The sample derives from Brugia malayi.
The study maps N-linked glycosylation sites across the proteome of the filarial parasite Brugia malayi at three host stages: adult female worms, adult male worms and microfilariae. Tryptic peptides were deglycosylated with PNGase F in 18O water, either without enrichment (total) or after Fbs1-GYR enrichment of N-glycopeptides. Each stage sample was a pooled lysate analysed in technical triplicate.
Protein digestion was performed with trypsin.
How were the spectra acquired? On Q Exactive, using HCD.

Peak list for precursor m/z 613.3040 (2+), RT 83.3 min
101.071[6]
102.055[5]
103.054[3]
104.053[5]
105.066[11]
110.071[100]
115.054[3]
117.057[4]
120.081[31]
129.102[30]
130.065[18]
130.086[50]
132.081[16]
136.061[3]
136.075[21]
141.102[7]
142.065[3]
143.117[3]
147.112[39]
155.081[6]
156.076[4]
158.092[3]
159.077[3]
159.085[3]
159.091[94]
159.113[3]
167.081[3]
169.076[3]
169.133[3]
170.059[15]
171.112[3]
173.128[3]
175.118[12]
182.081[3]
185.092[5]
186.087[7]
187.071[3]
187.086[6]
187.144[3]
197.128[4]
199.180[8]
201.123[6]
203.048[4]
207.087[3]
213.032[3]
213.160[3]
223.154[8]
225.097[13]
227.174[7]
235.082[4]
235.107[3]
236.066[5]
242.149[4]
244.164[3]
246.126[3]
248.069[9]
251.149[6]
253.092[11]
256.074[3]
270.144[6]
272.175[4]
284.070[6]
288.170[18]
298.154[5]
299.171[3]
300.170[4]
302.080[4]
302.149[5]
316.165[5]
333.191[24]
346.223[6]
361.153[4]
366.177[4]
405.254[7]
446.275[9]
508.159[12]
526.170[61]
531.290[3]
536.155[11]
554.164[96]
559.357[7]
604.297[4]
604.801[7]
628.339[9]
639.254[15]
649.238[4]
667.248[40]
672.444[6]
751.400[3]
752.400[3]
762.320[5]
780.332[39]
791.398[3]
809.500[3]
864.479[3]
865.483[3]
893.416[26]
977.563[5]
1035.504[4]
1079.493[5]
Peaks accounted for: Imm-H = 110.071 | y1-H2O+ = 129.102 | y1-NH3+ = 130.086 | y1+ = 147.112 | int SA = 159.077 | Imm-W = 159.091 | int AD = 187.071 | int IL-CO = 199.180 | a2+ = 203.048 | b2-H2O+ = 213.032 | int HI-CO = 223.154 | int DH-CO = 225.097 | int IL = 227.174 | int HI = 251.149 | int DH = 253.092 | int LW-CO = 272.175 | b3-H2O+ = 284.070 | int LW = 300.170 | b3+ = 302.080 | y2-NH3+ = 316.165 | y2+ = 333.191 | int DHI = 366.177 | y6++ = 405.254 | y3+ = 446.275 | a5+ = 526.170 | b5-H2O+ = 536.155 | b5+ = 554.164 | y4+ = 559.357 | p-H2O++ = 604.297 | a6+ = 639.254 | b6-H2O+ = 649.238 | b6+ = 667.248 | y5+ = 672.444 | b7-H2O+ = 762.320 | b7+ = 780.332 | y6+ = 809.500 | b8+ = 893.416 | y8-H2O+ = 977.563 | b9+ = 1079.493
Peptide: C[Pyro-carbamidomethyl]SADHILLWK (0.75)
Precursor neutral mass: 1224.593 Da